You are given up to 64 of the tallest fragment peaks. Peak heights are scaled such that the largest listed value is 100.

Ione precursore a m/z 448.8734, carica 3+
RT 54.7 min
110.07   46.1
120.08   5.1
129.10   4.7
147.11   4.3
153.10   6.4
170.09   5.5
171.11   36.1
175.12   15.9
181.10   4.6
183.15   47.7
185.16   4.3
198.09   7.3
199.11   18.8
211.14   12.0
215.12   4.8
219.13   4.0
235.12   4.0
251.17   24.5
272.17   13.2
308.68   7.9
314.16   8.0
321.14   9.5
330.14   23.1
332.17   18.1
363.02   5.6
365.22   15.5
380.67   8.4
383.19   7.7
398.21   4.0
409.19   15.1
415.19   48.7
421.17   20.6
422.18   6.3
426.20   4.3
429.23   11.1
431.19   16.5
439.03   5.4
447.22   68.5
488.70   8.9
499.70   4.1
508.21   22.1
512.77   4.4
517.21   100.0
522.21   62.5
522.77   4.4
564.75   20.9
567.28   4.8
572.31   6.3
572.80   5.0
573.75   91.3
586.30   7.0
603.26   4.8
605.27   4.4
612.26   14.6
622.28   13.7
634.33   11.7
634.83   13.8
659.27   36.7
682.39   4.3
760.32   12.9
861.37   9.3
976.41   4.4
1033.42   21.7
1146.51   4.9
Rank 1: TPLGDTTHTC(mmts)PR [almost certain, 99%]
Mods: methylthio (MMTS) blocking on C10
Chemical formula: C54H89N17O19S2
Calculated mass: 1343.5962 Da
Precursor error: +1.6 ppm
Explained intensity: 69%
Residues whose order the peaks leave open: none
Peak assignments: y1 +R at 175.12, y2 +P at 272.17, y3 +C(mmts) at 421.17, y4 +T at 522.21, y5 +H at 659.27, y5++ at 330.14, y6 +T at 760.32, y6++ at 380.67, y7 +T at 861.37, y7++ at 431.19, y8++ +D at 488.70, y9 +G at 1033.42, y9++ at 517.21, y10 +L at 1146.51, y10++ at 573.75, y11++ +P at 622.28, y11+++ at 415.19, b2 +TP at 199.11, y5-H2O++ at 321.14, y7-H2O++ at 422.18, y9-H2O++ at 508.21, y10-H2O++ at 564.75, b2-H2O at 181.10, a2 at 171.11, internal PL-CO at 183.15, internal PL at 211.14, internal PLGD at 383.19, imm(H) at 110.07

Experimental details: Proteolytic enzyme: trypsin. Recorded with HCD fragmentation (instrument: LTQ Orbitrap Velos).